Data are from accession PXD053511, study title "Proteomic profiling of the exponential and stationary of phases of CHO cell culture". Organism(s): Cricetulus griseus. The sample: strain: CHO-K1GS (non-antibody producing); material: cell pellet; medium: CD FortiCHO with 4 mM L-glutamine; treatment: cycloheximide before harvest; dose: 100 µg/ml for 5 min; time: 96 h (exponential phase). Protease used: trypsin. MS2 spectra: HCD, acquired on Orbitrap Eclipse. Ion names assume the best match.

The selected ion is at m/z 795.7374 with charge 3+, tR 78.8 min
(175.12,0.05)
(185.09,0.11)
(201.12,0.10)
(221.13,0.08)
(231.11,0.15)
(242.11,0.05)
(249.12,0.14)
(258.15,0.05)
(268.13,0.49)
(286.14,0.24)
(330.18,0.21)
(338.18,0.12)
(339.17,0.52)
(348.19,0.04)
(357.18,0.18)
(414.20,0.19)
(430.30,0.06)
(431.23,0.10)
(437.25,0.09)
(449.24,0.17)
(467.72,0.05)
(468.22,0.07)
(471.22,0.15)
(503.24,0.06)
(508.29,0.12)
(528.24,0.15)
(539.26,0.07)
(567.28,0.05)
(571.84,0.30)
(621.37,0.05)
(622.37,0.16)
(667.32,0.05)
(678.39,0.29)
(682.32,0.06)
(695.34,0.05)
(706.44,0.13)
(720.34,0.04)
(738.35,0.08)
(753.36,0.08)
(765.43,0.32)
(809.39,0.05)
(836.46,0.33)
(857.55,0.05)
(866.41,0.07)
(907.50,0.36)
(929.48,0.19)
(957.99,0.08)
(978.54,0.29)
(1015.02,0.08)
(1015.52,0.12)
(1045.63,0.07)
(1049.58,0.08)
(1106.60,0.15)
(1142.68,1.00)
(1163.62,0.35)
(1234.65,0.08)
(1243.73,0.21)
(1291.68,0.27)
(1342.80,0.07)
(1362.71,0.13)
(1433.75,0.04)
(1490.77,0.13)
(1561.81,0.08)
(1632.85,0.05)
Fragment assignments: 175.12: y1 +R; 338.18: y2 +Y; 437.25: y3 +V; 508.29: y4 +A; 621.37: y5 +L; 678.39: y6 +G; 765.43: y7 +S; 836.46: y8 +A; 907.50: y9 +A; 978.54: y10 +A; 1049.58: y11 +A; 1106.60: y12 +G; 1163.62: y13 +G; 1234.65: y14 +A; 1291.68: y15 +G; 1362.71: y16 +A; 1433.75: y17 +A; 1490.77: y18 +G; 1561.81: y19 +A; 1632.85: y20 +A; 929.48: y23²⁺ +PGA; 957.99: y24²⁺ +G; 1015.02: y26²⁺ +GG; 185.09: b2 +(+42.01)-AA; 286.14: b3 +T; 357.18: b4 +A; 414.20: b5 +G; 471.22: b6 +G; 528.24: b7 +G; 682.32: b9 +PG; 753.36: b10 +A; 268.13: b3-H2O; 339.17: b4-H2O; 258.15: a3; 1015.52: y26²⁺ isotope
Putative peptide: (+42.01)-AATAGGGPGAAAGAAGAGGAAAASGLAVYR
Conf.: high
Modified residues: acetylation on the N-terminus | Chemical formula: C100H161N33O35 | Calculated mass: 2384.1833 Da | Share of listed intensity explained: 62% | Bond coverage: 27 of 29 | Protein match: SWI/SNF complex subunit SMARCC1 isoform X2 (Smarcc1, A0A8C2LFA2) | Protein's organism: Cricetulus griseus | Precursor neutral mass: 2384.190 Da
Probable co-eluting peptide: FTVTPSTTQVVGILK (2+, m/z 795.96): 249.12: b2; 348.19: b3; 430.30: y4; 449.24: b4; 857.55: y8; 1045.63: y10; 1142.68: y11; 1243.73: y12; 1342.80: y13